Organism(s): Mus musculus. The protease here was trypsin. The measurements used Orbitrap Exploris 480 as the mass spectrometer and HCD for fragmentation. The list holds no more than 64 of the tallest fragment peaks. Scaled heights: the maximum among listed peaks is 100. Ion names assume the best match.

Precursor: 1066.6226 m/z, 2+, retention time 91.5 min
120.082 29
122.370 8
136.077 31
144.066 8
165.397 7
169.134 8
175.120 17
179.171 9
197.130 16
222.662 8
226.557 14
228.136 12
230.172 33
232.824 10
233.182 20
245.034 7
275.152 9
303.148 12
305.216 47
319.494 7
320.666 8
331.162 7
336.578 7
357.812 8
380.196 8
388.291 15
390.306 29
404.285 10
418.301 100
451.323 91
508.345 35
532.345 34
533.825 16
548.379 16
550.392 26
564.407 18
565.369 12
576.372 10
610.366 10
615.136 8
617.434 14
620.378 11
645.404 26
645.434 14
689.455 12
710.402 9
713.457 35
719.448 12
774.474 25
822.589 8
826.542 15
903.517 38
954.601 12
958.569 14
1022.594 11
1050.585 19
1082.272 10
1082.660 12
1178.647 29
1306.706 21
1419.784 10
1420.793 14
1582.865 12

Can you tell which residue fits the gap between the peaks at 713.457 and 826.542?
For a gap of 113.085, the match is leucine or isoleucine (L/I), with residue mass 113.084.

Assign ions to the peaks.
- y1, 451.323
- y2, 550.392
- y3, 713.457
- y4, 826.542
- y5, 954.601
- y6, 1082.660
- b1, 418.301
- b2, 532.345
- b3, 645.434
- b4, 774.474
- b5, 903.517
- b6, 1050.585
- b7, 1178.647
- b8, 1306.706
- b9, 1419.784
- b10, 1582.865
- a1, 390.306
- a3, 617.434
- a6, 1022.594
- internal-NL, 228.136
- imm F, 120.082
- imm Y, 136.077
- tag ion, 305.216
- b9 13C, 1420.793

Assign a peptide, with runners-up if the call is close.
(+304.21)-LNLEEFQQLYVK(+304.21) 99%

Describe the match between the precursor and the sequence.
Calc. m/z 1066.6160, error +6.2 ppm.